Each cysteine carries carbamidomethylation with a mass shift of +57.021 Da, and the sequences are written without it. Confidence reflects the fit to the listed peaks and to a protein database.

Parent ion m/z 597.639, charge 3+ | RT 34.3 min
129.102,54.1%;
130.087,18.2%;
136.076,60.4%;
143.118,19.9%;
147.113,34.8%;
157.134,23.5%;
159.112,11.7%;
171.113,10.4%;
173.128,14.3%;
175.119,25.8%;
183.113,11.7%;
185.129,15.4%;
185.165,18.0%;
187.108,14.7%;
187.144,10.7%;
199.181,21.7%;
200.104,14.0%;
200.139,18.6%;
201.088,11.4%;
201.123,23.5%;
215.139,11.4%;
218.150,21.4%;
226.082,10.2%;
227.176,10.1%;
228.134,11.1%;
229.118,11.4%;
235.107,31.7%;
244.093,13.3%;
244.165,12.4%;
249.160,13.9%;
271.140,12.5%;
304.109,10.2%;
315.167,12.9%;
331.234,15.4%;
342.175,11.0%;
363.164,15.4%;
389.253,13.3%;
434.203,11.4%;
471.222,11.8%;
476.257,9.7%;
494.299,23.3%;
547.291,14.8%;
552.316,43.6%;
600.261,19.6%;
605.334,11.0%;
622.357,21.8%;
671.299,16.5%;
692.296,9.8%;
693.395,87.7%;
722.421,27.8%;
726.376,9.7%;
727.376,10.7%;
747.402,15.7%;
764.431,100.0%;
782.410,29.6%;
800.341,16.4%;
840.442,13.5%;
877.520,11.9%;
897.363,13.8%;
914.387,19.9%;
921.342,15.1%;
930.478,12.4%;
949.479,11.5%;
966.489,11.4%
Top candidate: VNQEEAENLAAQYLAK, 90%
Molecular formula: C77H123N21O28
Monoisotopic mass: 1789.8846 Da
Explained intensity: 60%
Cleavages seen: 13 of 15
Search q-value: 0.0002
Protein: Myosin motor domain-containing protein (pdam_00004233, A0A3M6UH47)
Protein positions: 1866-1881
Measured neutral mass: 1789.895 Da
Annotation: [(129.102, "y1-18"), (130.087, "y1-17"), (136.076, "imm(Y)"), (147.113, "y1"), (157.134, "int(LA-28)"), (185.129, "int(LA)"), (200.104, "int(AQ)"), (200.139, "y2-18"), (201.088, "int(EA)"), (201.123, "y2-17"), (218.150, "y2"), (226.082, "int(EN-18)"), (228.134, "int(NL)"), (244.093, "int(EN)"), (271.140, "int(AAQ)"), (331.234, "y3"), (342.175, "b3"), (363.164, "int(AQY)"), (434.203, "int(AAQY)"), (471.222, "b4"), (494.299, "y4"), (600.261, "b5"), (605.334, "y5-17"), (622.357, "y5"), (671.299, "b6"), (693.395, "y6"), (747.402, "y7-17"), (764.431, "y7"), (800.341, "b7"), (877.520, "y8"), (897.363, "b8-17"), (914.387, "b8")]

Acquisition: The sample was obtained from Pocillopora acuta. Digestion protease: trypsin. Which instrument and fragmentation? Q Exactive HF and HCD.